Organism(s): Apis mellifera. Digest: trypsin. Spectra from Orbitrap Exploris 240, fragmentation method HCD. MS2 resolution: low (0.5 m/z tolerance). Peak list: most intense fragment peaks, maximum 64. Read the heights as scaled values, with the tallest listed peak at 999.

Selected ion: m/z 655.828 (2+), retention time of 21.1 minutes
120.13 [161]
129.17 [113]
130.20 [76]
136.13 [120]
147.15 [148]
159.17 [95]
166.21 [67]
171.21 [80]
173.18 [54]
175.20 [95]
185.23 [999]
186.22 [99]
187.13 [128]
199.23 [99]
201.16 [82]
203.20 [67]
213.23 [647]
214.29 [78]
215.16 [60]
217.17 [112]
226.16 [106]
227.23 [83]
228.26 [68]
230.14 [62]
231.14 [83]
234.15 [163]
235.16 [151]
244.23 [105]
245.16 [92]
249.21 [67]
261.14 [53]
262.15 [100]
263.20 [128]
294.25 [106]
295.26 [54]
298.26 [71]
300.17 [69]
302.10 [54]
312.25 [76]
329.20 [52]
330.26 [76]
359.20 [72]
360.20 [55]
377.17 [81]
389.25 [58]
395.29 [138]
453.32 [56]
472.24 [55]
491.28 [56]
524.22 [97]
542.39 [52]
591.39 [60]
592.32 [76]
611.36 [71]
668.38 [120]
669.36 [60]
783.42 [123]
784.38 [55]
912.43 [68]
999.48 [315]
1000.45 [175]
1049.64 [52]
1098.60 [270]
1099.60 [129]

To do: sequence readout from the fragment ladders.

The precursor ion (m/z 655.828, charge 2+) has a neutral mass of 1309.641 Da.

y ladder as read from the C-terminus, with water plus a proton (19.018) as the base:
y1 147.15: +128.13 = K/Q
y3 395.29: +248.14 = possibly F + T, or M(+15.99) + T (order not shown)
y4 524.22: +128.93 = E
y5 611.36: +87.14 = S
y6 668.38: +57.02 = G
y7 783.42: +115.04 = D
y8 912.43: +129.01 = E
y9 999.48: +87.05 = S
y10 1098.60: +99.12 = V
MH+ minus the last y ion: 212.05 = possibly D + P, or L/I + V (order not shown)

Starting from a proton (1.007), the b series reads from the N-terminus:
b2 213.23: +212.22 = possibly D + P, or L/I + V (order not shown)
b3 312.25: +99.02 = V

What the steps support is [212.22 Da]VSEDGSE[248.14 Da](K/Q); they leave the rest open.

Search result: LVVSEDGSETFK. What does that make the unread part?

LV weighs 212.152, for the gap of 212.22.
TF weighs 248.116, for the gap of 248.14.
Its calculated mass is 1309.640 Da, and the precursor gives 1309.641.

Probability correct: 99%
Fragment assignments: 147.15 (y1), 395.29 (y3), 524.22 (y4), 611.36 (y5), 668.38 (y6), 783.42 (y7), 912.43 (y8), 999.48 (y9), 1098.60 (y10), 213.23 (b2), 312.25 (b3), 129.17 (y1-H2O), 377.17 (y3-H2O), 491.28 (y9-H2O²⁺), 185.23 (a2), 294.25 (y2 or b3-H2O), 120.13 (F immonium), 669.36 (y6 M+1), 784.38 (y7 M+1), 1000.45 (y9 M+1), 1099.60 (y10 M+1)